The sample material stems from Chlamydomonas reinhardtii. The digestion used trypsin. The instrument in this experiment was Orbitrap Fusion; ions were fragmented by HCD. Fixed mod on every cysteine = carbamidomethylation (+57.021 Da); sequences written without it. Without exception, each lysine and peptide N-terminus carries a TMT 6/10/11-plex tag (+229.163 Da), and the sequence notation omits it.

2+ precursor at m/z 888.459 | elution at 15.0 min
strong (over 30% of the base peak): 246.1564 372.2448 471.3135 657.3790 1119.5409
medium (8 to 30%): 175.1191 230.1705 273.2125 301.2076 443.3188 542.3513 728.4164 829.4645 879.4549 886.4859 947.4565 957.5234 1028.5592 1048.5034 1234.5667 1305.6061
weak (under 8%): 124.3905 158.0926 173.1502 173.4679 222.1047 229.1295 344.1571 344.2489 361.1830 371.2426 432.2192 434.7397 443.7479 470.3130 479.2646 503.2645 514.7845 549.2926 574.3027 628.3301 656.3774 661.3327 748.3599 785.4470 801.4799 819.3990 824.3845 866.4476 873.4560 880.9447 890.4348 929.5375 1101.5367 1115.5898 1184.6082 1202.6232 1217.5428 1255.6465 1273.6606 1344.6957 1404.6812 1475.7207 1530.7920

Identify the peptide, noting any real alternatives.
  AAVADATGAASSAAADAR - firm

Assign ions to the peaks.
158.0926 = y(1)-NH3+ | 175.1191 = y(1)+ | 229.1295 = y(2)-NH3+ | 230.1705 = whole tag | 246.1564 = y(2)+ | 273.2125 = a(1)+ | 301.2076 = b(1)+ | 344.1571 = y(3)-NH3+ | 344.2489 = a(2)+ | 361.1830 = y(3)+ | 372.2448 = b(2)+ | 432.2192 = y(4)+ | 443.3188 = a(3)+ | 471.3135 = b(3)+ | 542.3513 = b(4)+ | 657.3790 = b(5)+ | 661.3327 = y(7)+ | 728.4164 = b(6)+ | 748.3599 = y(8)+ | 819.3990 = y(9)+ | 829.4645 = b(7)+ | 879.4549 = precursor-H2O++ | 886.4859 = b(8)+ | 890.4348 = y(10)+ | 947.4565 = y(11)+ | 957.5234 = b(9)+ | 1028.5592 = b(10)+ | 1048.5034 = y(12)+ | 1101.5367 = y(13)-H2O+ | 1115.5898 = b(11)+ | 1119.5409 = y(13)+ | 1184.6082 = b(12)-H2O+ | 1202.6232 = b(12)+ | 1217.5428 = y(14)-NH3+ | 1234.5667 = y(14)+ | 1255.6465 = b(13)-H2O+ | 1273.6606 = b(13)+ | 1305.6061 = y(15)+ | 1344.6957 = b(14)+ | 1404.6812 = y(16)+ | 1475.7207 = y(17)+

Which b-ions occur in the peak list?
b1, b2, b3, b4, b5, b6, b7, b8, b9, b10, b11, b12, b13 and b14.